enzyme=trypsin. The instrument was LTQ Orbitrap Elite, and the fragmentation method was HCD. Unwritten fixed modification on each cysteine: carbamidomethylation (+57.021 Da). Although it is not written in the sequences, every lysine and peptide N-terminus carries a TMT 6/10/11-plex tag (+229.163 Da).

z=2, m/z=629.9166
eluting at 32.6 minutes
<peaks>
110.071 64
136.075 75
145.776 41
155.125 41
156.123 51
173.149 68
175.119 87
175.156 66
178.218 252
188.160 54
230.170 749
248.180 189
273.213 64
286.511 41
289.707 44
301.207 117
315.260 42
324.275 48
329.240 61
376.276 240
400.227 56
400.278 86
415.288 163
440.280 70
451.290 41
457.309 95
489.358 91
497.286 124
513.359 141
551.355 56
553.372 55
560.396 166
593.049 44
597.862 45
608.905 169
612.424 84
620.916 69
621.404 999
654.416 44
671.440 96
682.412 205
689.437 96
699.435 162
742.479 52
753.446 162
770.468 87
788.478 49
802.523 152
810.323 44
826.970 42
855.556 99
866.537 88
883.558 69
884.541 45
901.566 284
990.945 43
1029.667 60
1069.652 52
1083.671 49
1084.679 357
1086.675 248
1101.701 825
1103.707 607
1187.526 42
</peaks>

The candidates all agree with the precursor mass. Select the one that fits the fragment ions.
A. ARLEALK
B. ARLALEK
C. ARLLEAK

Answer: A, ARLEALK. Ion types: b and y; matched: 10 for A, 6 for B and 6 for C.

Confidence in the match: 99%
Identified fragments: 376.276: y_1; 489.358: y_2; 560.396: y_3; 689.437: y_4; 802.523: y_5; 301.207: b_1; 457.309: b_2; 699.435: b_4; 770.468: b_5; 883.558: b_6; 440.280: b_2-NH3; 553.372: b_3-NH3; 682.412: b_4-NH3; 753.446: b_5-NH3; 866.537: b_6-NH3; 273.213: a_1; 671.440: a_4; 742.479: a_5; 855.556: a_6; 620.916: prec-H2O(2+); 621.404: prec-NH3(2+); 230.170: tag ion